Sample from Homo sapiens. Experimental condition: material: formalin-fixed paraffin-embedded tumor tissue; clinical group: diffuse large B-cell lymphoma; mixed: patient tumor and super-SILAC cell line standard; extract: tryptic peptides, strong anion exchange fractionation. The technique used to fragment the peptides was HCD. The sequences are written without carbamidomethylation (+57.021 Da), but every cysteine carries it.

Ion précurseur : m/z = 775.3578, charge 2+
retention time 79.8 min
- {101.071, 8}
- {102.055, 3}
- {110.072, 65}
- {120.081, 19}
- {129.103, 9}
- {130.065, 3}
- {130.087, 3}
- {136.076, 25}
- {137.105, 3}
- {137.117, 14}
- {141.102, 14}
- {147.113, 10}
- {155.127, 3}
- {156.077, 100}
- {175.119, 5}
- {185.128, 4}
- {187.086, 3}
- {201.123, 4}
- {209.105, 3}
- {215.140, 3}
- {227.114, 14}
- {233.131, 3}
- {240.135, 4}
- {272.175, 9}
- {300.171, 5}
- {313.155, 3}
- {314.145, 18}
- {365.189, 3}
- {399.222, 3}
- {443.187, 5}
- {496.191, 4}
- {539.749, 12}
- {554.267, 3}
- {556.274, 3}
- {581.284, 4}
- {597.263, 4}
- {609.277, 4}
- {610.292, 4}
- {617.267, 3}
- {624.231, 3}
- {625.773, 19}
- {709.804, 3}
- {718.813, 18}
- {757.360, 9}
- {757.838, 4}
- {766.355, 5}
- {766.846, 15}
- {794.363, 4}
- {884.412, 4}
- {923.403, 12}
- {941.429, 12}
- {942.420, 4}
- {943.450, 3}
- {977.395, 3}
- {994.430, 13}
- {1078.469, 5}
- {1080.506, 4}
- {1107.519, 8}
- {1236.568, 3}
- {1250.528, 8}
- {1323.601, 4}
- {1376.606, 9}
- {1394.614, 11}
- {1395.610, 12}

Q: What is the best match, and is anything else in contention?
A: LWGDHGQEALESAH
Assignment confidence: 99%

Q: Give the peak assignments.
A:
ion	m/z
y1	156.077
y2	227.114
y3	314.145
y4	443.187
y5	556.274
y8	884.412
y9	941.429
y10++	539.749
y11++	597.263
y12	1250.528
y12++	625.773
y13++	718.813
b2	300.171
b5	609.277
b7	794.363
b8	923.403
b9	994.430
b10	1107.519
b10++	554.267
b11	1236.568
b12	1323.601
b13	1394.614
y2-H2O	209.105
y12-NH3++	617.267
y13-H2O++	709.804
b13-H2O	1376.606
a2	272.175
a5	581.284
prec-H2O++	766.355
prec-NH3++	766.846
int. AL	185.128
int. WGDH	496.191
Imm-Q	101.071
Imm-E	102.055
Imm-H	110.072
b13 isotope	1395.610